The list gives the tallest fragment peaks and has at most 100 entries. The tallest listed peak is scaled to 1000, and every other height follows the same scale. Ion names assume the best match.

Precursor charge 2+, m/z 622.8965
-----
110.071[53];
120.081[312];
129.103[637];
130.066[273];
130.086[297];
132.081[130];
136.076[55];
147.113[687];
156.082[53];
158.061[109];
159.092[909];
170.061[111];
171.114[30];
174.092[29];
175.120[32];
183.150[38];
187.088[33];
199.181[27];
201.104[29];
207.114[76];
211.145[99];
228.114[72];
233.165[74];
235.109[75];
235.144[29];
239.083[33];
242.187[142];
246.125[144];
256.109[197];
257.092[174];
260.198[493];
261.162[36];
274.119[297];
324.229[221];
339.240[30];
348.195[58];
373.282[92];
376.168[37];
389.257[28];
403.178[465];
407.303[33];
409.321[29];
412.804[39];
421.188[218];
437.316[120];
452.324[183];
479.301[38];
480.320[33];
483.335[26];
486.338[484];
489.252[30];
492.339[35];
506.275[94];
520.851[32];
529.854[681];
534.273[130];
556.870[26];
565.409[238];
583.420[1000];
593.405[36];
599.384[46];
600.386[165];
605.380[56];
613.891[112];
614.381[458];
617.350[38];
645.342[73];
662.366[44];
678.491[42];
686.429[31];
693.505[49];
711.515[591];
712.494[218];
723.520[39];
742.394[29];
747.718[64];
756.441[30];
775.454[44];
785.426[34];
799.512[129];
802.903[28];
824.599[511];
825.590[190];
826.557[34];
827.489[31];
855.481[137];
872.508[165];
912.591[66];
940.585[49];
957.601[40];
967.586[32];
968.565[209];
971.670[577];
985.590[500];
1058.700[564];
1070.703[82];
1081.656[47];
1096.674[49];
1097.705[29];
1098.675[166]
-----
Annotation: 147.11: y1 +K; 260.20: y2 +I; 373.28: y3 +I; 583.42: y5 +PL; 711.52: y6 +K; 824.60: y7 +L; 412.80: y7^2+; 971.67: y8 +F; 486.34: y8^2+; 1058.70: y9 +S; 529.85: y9^2+; 274.12: b2 +WS; 421.19: b3 +F; 534.27: b4 +L; 662.37: b5 +K; 872.51: b7 +PL; 985.59: b8 +I; 1098.68: b9 +I; 129.10: y1-H2O; 130.09: y1-NH3; 242.19: y2-H2O; 520.85: y9-H2O^2+; 256.11: b2-H2O; 403.18: b3-H2O; 645.34: b5-NH3; 742.39: b6-NH3; 855.48: b7-NH3; 967.59: b8-H2O; 968.57: b8-NH3; 1081.66: b9-NH3; 246.13: a2; 506.28: a4; 957.60: a8; 613.89: p-H2O^2+; 614.38: p-NH3^2+; 183.15: int. PL-CO; 207.11: int. SF-CO; 211.15: int. PL; 233.17: int. FL-CO; 235.11: int. SF; 261.16: int. FL; 324.23: int. PLI; 339.24: int. LKP; 348.20: int. SFL; 389.26: int. FLK; 437.32: int. PLII; 452.32: int. LKPL; 120.08: Imm-F; 159.09: Imm-W
Proposed peptides:
- WSFLKPLIIK (confidence 99%)
Chemical formula: C64H101N13O12 | Monoisotopic mass: 1243.7693 Da | Precursor mass error: +7.4 ppm | Share of listed intensity explained: 79% | Bond coverage: 8 of 9 | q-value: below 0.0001 | Precursor neutral mass: 1243.778 Da | Residues whose order the peaks leave open: P6-L7

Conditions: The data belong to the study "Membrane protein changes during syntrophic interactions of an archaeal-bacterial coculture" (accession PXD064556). The study's record names Nitratidesulfovibrio vulgaris str. Hildenborough and Methanococcus maripaludis S2. Sample details: material: whole cells; medium: CCMA medium, anaerobic, 37 °C; time: stationary phase. The proteins were cleaved with trypsin. Recorded with HCD fragmentation (instrument: Orbitrap Exploris 480).